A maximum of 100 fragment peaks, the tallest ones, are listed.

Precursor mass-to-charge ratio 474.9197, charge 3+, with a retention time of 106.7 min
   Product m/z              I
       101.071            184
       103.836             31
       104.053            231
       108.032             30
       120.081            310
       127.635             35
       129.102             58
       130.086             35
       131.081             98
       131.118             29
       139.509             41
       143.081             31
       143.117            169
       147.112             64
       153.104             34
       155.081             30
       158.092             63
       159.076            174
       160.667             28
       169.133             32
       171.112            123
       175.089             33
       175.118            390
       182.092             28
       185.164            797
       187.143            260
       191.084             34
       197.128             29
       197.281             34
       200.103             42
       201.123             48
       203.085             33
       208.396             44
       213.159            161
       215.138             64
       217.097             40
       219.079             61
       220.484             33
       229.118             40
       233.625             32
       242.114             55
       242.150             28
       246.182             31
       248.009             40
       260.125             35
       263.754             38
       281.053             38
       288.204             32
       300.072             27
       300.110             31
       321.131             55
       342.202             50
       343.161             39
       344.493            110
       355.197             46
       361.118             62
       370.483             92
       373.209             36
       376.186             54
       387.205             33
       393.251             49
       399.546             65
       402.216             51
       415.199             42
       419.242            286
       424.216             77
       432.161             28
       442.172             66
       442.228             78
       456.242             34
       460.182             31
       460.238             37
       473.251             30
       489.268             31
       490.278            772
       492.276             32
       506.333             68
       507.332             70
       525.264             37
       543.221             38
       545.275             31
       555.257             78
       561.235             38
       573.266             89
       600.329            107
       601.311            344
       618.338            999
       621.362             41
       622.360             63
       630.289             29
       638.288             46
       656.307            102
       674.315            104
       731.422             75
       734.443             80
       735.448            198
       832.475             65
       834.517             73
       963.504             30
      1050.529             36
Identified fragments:
101.07 Q immonium
104.05 M immonium
131.08 a2
158.09 y1-NH3
159.08 b2
175.09 AM-CO internal
175.12 y1
187.14 TL-CO internal
191.08 SM-CO internal
197.13 TL-H2O internal
200.10 QA internal
201.12 LS internal
203.09 AM internal
215.14 TL internal
219.08 SM internal
242.11 b3-H2O
242.15 IQ internal
260.13 b3
288.20 y2
355.20 b4-H2O
373.21 b4
402.22 y3-NH3
419.24 y3
442.23 b5-H2O
460.24 b5
473.25 y4-NH3
490.28 y4
573.27 b6-H2O
601.31 y5-NH3
618.34 y5
674.32 b7-H2O
731.42 y6
832.48 y7
963.50 y8
1050.53 y9
Putative IDs:
  TGTLSMTIQAMLR (99%)
PTMs: none
Calculated monoisotopic mass: 1421.7371 Da
Share of listed intensity explained: 52%
Measured neutral mass: 1421.737 Da
Order not shown by the fragments: T1-G2
Probable second peptide in the scan: LVIDLFVK, 2+, precursor 473.80. Ions: y1 147.11, b2 213.16, y2 246.18, y3 393.25, y4 506.33, y5 621.36, y6 734.44

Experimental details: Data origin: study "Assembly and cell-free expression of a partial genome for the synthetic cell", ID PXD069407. Sample conditions: material: cell-free expression reaction (PURE system); time: 16 h at 37 °C; extract: tryptic digest. Digest: trypsin. The mass spectrometer was Q Exactive.